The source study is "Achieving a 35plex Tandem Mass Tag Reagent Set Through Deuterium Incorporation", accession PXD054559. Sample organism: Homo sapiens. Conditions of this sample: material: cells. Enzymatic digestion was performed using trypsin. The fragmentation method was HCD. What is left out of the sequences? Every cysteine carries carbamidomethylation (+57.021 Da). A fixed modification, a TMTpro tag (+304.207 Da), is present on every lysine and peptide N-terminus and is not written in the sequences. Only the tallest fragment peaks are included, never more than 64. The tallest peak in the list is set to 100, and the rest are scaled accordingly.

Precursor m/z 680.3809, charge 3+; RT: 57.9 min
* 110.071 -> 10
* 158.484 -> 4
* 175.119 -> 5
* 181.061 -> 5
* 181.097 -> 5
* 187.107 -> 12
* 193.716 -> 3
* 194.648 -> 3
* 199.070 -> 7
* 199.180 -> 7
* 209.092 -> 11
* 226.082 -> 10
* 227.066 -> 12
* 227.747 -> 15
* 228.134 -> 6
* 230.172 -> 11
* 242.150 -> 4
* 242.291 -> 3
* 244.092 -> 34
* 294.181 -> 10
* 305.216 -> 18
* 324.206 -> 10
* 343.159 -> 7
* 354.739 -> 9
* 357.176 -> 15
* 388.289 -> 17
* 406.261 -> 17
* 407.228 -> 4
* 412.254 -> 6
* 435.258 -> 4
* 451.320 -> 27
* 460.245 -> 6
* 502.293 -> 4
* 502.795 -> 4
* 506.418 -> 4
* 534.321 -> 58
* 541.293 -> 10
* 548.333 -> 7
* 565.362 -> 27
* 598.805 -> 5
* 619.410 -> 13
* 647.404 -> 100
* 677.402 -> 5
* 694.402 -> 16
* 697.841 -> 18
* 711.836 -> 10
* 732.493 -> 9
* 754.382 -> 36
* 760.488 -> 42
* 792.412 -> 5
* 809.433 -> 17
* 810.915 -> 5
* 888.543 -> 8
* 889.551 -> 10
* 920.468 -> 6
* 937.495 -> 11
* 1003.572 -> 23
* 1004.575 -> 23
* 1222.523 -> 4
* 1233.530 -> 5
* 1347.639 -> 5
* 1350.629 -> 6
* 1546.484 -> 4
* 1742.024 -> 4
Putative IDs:
#1 TQLLQDVQDENK [0.99]
Elemental formula: C75[13C]14H149N19[15N]4O30
Monoisotopic mass: 2038.1192 Da
Explained intensity: 61%
Cleavages seen: 11 of 11
Source protein: Kinectin (KTN1, Q86UP2)
Precursor neutral mass: 2038.121 Da
Residues whose order the peaks leave open: none
Ions assigned:
* 110.071 -> 10 n/a
* 158.484 -> 4 n/a
* 175.119 -> 5 n/a
* 181.061 -> 5 n/a
* 181.097 -> 5 n/a
* 187.107 -> 12 n/a
* 193.716 -> 3 n/a
* 194.648 -> 3 n/a
* 199.070 -> 7 n/a
* 199.180 -> 7 n/a
* 209.092 -> 11 n/a
* 226.082 -> 10 n/a
* 227.066 -> 12 n/a
* 227.747 -> 15 n/a
* 228.134 -> 6 internal VQ
* 230.172 -> 11 n/a
* 242.150 -> 4 internal QL
* 242.291 -> 3 n/a
* 244.092 -> 34 internal QD
* 294.181 -> 10 n/a
* 305.216 -> 18 intact tag
* 324.206 -> 10 n/a
* 343.159 -> 7 internal QDV
* 354.739 -> 9 n/a
* 357.176 -> 15 internal LQD
* 388.289 -> 17 n/a
* 406.261 -> 17 b1
* 407.228 -> 4 n/a
* 412.254 -> 6 n/a
* 435.258 -> 4 n/a
* 451.320 -> 27 y1
* 460.245 -> 6 y5-H2O++
* 502.293 -> 4 n/a
* 502.795 -> 4 n/a
* 506.418 -> 4 n/a
* 534.321 -> 58 b2
* 541.293 -> 10 n/a
* 548.333 -> 7 y2-NH3
* 565.362 -> 27 y2
* 598.805 -> 5 n/a
* 619.410 -> 13 a3
* 647.404 -> 100 b3
* 677.402 -> 5 n/a
* 694.402 -> 16 y3
* 697.841 -> 18 n/a
* 711.836 -> 10 n/a
* 732.493 -> 9 a4
* 754.382 -> 36 n/a
* 760.488 -> 42 b4
* 792.412 -> 5 y4-NH3
* 809.433 -> 17 y4
* 810.915 -> 5 n/a
* 888.543 -> 8 b5
* 889.551 -> 10 n/a
* 920.468 -> 6 y5-NH3
* 937.495 -> 11 y5
* 1003.572 -> 23 b6
* 1004.575 -> 23 b6 M+1
* 1222.523 -> 4 n/a
* 1233.530 -> 5 n/a
* 1347.639 -> 5 n/a
* 1350.629 -> 6 n/a
* 1546.484 -> 4 n/a
* 1742.024 -> 4 n/a